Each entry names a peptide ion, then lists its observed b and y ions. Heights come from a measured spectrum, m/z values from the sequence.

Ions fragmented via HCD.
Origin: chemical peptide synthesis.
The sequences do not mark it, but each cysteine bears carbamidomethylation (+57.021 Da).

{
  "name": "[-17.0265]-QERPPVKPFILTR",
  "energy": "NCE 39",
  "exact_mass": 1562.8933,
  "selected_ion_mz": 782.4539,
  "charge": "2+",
  "data": {"175.119": [60.99, "y_1"],"241.082": [13.00, "b_2"],"276.167": [10.00, "y_2"],"373.732": [1.00, "y_6^2"],"389.251": [9.00, "y_3"],"397.183": [100.00, "b_3"],"437.779": [4.00, "y_7^2"],"458.256": [8.00, "b_8^2"],"487.313": [1.00, "y_8^2"],"494.236": [3.00, "b_4"],"502.335": [5.00, "y_4"],"531.790": [5.00, "b_9^2"],"535.840": [6.00, "y_9^2"],"584.366": [18.99, "y_10^2"],"588.332": [4.00, "b_10^2"],"649.403": [3.00, "y_5"],"690.357": [22.00, "b_6"],"746.456": [56.01, "y_6"],"818.452": [29.00, "b_7"],"874.551": [18.99, "y_7"],"973.619": [7.00, "y_8"],"1062.573": [5.00, "b_9"],"1070.672": [23.00, "y_9"],"1167.725": [60.01, "y_10"],"1175.657": [4.00, "b_10"],"1288.741": [2.00, "b_11"],"1389.789": [2.00, "b_12"]}
}

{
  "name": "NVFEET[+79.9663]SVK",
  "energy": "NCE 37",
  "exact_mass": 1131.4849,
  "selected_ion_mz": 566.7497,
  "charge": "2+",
  "data": {"147.113": [87.01, "y_1"],"214.119": [100.00, "b_2"],"246.181": [18.01, "y_2"],"322.139": [32.01, "y_5^2"],"333.213": [60.01, "y_3"],"361.187": [13.00, "b_3"],"643.270": [12.00, "y_5"],"772.312": [13.00, "y_6"],"919.381": [79.00, "y_7"]}
}

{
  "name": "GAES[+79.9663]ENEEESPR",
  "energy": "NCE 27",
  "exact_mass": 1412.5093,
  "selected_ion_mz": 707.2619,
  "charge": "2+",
  "data": {"129.066": [24.00, "b_2"],"175.119": [16.00, "y_1"],"258.108": [10.00, "b_3"],"272.172": [71.00, "y_2"],"359.204": [100.00, "y_3"],"488.246": [56.01, "y_4"],"617.289": [85.99, "y_5"],"643.233": [28.00, "y_10^2"],"746.332": [52.00, "y_6"],"860.374": [93.99, "y_7"],"989.417": [27.00, "y_8"],"1156.415": [42.99, "y_9"]}
}

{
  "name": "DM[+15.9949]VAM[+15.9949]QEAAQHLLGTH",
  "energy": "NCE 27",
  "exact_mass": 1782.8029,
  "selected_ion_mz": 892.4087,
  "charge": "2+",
  "data": {"156.077": [100.00, "y_1"],"257.124": [22.00, "y_2"],"263.070": [68.02, "b_2"],"314.146": [60.01, "y_3"],"362.138": [54.00, "b_3"],"427.230": [29.00, "y_4"],"433.175": [39.99, "b_4"],"540.314": [21.00, "y_5"],"677.373": [32.01, "y_6"],"711.843": [41.99, "y_13^2"],"761.378": [58.01, "y_14^2"],"805.432": [26.00, "y_7"],"834.895": [22.00, "y_15^2"],"876.469": [48.00, "y_8"],"947.506": [50.00, "y_9"],"1076.548": [32.01, "y_10"],"1204.607": [29.00, "y_11"],"1351.642": [18.99, "y_12"],"1470.672": [16.00, "b_13"]}
}

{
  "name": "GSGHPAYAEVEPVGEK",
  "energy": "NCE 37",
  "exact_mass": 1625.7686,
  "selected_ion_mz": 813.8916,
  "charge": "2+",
  "data": {"147.113": [18.99, "y_1"],"276.155": [5.00, "y_2"],"333.177": [46.00, "y_3"],"339.141": [56.01, "b_4"],"432.245": [10.00, "y_4"],"435.691": [2.00, "b_9^2"],"436.194": [6.00, "b_5"],"507.231": [13.00, "b_6"],"529.298": [100.00, "y_5"],"658.341": [14.00, "y_6"],"670.294": [10.00, "b_7"],"741.331": [8.00, "b_8"],"757.409": [9.00, "y_7"],"870.374": [17.00, "b_9"],"886.452": [6.00, "y_8"],"957.489": [11.00, "y_9"],"969.442": [9.00, "b_10"],"1098.485": [14.00, "b_11"],"1120.552": [8.00, "y_10"],"1191.589": [5.00, "y_11"],"1288.642": [21.00, "y_12"]}
}

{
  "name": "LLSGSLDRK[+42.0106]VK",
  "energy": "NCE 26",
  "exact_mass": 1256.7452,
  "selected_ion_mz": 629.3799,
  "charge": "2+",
  "data": {"147.113": [25.00, "y_1"],"227.175": [31.01, "b_2"],"246.181": [7.00, "y_2"],"314.207": [7.00, "b_3"],"458.261": [2.00, "b_5"],"472.780": [13.00, "y_8^2"],"506.793": [15.00, "b_9^2"],"516.296": [100.00, "y_9^2"],"556.327": [8.00, "b_10^2"],"571.345": [2.00, "b_6"],"572.388": [30.00, "y_4"],"572.838": [42.99, "y_10^2"],"686.372": [12.00, "b_7"],"687.415": [8.00, "y_5"],"800.499": [7.00, "y_6"],"887.531": [7.00, "y_7"],"944.552": [18.01, "y_8"],"1012.579": [11.00, "b_9"],"1031.584": [96.00, "y_9"],"1111.647": [35.01, "b_10"],"1144.668": [2.00, "y_10"]}
}